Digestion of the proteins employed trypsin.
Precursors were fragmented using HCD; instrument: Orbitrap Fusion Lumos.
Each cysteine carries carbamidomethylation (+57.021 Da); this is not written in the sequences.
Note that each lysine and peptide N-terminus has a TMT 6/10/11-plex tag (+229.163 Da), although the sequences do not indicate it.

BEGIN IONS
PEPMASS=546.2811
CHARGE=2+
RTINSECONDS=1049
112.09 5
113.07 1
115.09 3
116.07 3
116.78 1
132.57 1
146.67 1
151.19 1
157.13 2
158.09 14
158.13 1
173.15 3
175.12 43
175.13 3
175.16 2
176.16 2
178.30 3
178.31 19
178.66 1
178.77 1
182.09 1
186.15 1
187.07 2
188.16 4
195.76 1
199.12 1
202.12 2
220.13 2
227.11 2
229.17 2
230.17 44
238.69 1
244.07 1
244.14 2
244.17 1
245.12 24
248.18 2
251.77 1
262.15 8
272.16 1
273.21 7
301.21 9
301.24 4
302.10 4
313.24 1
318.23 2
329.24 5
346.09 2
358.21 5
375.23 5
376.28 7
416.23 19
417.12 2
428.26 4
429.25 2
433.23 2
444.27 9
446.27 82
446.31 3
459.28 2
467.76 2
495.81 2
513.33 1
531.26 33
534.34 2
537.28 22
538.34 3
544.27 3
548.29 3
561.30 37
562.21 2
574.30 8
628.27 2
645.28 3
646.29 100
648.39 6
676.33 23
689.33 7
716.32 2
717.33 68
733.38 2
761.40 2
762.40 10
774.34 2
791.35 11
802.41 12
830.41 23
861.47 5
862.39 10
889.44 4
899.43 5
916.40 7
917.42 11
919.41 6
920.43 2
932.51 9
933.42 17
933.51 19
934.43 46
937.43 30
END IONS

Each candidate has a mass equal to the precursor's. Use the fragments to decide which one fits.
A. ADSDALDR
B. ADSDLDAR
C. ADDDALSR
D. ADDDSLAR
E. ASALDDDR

Answer: C
Matched b and y ions stand at 7 for A, 5 for B, 13 for C, 9 for D and 5 for E.

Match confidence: near certain, 99%
Ion assignments:
112.09: immonium R-NH3
158.09: y1-NH3
175.12: y1
187.07: int. DA
230.17: tag ion
244.14: y2-H2O
245.12: y2-NH3
262.15: y2
272.16: int. ALS
273.21: a1
301.21: b1
302.10: int. DDA
346.09: int. DDD
358.21: y3-NH3
375.23: y3
416.23: b2
417.12: int. DDDA
428.26: y4-H2O
429.25: y4-NH3
446.27: y4
531.26: b3
537.28: p-H2O²⁺
544.27: y5-NH3
561.30: y5
628.27: b4-H2O
646.29: b4
676.33: y6
689.33: a5
717.33: b5
791.35: y7
802.41: a6
830.41: b6
899.43: b7-H2O